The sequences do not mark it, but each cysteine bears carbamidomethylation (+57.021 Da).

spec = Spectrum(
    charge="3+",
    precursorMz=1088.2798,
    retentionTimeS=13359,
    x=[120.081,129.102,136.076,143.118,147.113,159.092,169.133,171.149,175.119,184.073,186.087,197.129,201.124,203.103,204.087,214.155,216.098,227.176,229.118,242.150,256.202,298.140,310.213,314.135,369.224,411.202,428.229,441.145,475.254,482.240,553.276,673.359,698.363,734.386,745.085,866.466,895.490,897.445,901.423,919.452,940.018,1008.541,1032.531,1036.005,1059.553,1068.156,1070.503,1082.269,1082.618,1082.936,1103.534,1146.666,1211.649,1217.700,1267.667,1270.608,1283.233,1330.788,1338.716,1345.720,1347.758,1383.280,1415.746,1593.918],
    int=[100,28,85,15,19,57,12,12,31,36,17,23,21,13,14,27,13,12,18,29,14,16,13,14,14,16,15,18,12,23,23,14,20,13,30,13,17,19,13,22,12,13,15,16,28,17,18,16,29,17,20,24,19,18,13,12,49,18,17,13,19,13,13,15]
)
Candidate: QLWAAQPTYIISQAVYVLAGLLTLFHAFK
Assignment confidence: 0.90
Mods: none
Chemical formula: C159H240N36O38
Theoretical neutral mass: 3261.7954 Da
Matched intensity: 46%
Cleavages seen: 7 of 28
Protein's organism: Bombyx mori
Measured neutral mass: 3261.818 Da
Order taken from the database: Q1-L2, A4-Q6, P7-V17, G20-F28
Annotated peaks: y1 147.113 | y10 1146.666 | y11 1217.700 | y12 1330.788 | y23(2+) 1283.233 | b2 242.150 | b3 428.229 | b6 698.363 | y1-H2O 129.102 | b3-NH3 411.202 | b4-NH3 482.240 | b5-NH3 553.276 | a2 214.155 | parent-H2O(3+) 1082.269 | int IS 201.124 | int SQ 216.098 | int II 227.176 | int PTYI 475.254 | immonium F 120.081 | immonium Y 136.076 | immonium W 159.092

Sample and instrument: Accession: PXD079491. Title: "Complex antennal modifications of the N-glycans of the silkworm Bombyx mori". The sample material stems from Bombyx mori. Recorded for this sample: extract: HILIC glycopeptide enrichment, trypsin in-solution digest. Digest: trypsin. Setup: Q Exactive HF, HCD.